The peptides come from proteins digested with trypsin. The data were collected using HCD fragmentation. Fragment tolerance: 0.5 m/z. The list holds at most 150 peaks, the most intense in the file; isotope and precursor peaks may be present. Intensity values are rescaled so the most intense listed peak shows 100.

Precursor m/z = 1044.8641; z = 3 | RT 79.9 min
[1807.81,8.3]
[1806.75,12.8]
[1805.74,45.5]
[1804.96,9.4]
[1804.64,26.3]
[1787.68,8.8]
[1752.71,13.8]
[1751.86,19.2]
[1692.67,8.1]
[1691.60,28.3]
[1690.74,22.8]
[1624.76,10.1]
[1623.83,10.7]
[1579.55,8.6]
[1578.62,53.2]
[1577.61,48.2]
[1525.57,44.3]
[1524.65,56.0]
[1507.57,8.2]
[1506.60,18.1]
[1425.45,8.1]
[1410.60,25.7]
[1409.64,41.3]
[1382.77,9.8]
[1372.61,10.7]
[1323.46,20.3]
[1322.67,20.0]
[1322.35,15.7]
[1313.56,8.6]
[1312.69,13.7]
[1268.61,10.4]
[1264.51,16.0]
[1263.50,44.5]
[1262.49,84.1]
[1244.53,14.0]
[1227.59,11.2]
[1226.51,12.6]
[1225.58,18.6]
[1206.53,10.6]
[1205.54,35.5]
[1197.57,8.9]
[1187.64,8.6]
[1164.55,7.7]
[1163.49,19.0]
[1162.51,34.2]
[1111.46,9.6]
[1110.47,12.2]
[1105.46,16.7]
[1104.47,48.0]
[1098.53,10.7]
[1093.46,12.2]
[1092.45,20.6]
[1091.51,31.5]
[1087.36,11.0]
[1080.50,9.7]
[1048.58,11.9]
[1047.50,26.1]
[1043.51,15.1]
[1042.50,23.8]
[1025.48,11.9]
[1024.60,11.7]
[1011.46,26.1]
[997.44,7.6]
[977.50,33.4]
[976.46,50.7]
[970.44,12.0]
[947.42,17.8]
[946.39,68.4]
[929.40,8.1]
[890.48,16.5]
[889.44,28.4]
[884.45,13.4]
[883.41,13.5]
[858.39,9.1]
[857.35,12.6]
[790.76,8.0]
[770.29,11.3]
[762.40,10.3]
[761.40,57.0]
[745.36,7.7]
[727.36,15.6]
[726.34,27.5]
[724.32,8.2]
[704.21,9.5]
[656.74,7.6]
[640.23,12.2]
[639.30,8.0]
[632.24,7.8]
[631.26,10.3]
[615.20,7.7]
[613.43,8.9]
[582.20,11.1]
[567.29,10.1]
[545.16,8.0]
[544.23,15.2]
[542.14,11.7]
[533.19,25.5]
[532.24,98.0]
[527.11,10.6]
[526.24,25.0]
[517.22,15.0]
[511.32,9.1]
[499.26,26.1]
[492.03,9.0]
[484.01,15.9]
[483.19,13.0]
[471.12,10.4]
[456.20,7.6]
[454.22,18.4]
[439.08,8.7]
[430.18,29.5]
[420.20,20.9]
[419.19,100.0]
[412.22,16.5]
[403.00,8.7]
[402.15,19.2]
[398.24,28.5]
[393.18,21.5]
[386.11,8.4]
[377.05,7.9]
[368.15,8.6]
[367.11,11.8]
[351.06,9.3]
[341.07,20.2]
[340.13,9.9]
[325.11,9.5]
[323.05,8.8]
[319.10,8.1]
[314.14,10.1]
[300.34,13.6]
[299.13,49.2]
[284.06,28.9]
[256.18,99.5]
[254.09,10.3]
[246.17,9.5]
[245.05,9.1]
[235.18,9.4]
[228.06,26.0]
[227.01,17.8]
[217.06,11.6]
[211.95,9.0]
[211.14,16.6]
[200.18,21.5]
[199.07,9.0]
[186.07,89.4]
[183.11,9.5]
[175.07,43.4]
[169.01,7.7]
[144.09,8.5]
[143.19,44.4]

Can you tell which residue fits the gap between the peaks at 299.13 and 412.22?
That is a gap of 113.09, so it matches leucine or isoleucine (L/I) (residue mass 113.08).

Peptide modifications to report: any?
The answer is no.

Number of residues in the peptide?
It contains 30 residues.

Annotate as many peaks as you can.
[(169.01, "b2-17"), (175.07, "y1"), (186.07, "b2"), (299.13, "b3"), (402.15, "y3-17"), (412.22, "b4"), (419.19, "y3"), (420.20, "y3 isotope"), (499.26, "b5"), (532.24, "y4"), (533.19, "y4 isotope"), (704.21, "y6"), (726.34, "b7-17"), (727.36, "b7-17 isotope"), (761.40, "y7"), (762.40, "y7 isotope"), (889.44, "y8"), (890.48, "y8 isotope"), (929.40, "y9-17"), (946.39, "y9"), (947.42, "y9 isotope"), (997.44, "y19^2+"), (1025.48, "b10-17"), (1042.50, "b10"), (1047.50, "y10"), (1048.58, "y10 isotope"), (1104.47, "y11"), (1105.46, "y11 isotope"), (1205.54, "y12"), (1206.53, "y12 isotope"), (1244.53, "y13-18"), (1262.49, "y13"), (1263.50, "y13 isotope"), (1268.61, "b12"), (1409.64, "y14"), (1410.60, "y14 isotope"), (1524.65, "y15"), (1525.57, "y15 isotope"), (1751.86, "y17"), (1752.71, "y17 isotope")]

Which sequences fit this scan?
{"ANLLSPFGKNPELQVDFGTGTGQGGDIPFR": "near certain, 99%"}

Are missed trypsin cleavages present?
No cut occurred after K9, so the count is 1.

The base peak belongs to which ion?
The signal at m/z 419.19 is annotated y3: the last 3 residues (PFR), charge 1+.

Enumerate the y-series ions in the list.
y1, y3, y4, y6, y7, y8, y9, y10, y11, y12, y13, y14, y15, y17 and y19.